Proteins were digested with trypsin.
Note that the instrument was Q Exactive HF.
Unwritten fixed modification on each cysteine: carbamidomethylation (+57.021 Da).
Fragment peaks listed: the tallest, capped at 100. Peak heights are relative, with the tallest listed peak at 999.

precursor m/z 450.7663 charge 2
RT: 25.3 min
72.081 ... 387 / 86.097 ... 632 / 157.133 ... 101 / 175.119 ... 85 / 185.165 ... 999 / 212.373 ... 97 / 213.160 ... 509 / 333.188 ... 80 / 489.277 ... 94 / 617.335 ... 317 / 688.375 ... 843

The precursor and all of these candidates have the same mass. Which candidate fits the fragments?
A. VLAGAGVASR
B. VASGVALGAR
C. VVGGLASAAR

(A)
Matching b and y ions: 6 for A, 1 for B and 1 for C.

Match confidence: 98%
Fragment matches: 72.081 is immonium V, 86.097 is immonium L/I, 175.119 is y1, 185.165 is a2, 213.160 is b2, 333.188 is y3, 489.277 is y5, 617.335 is y7, 688.375 is y8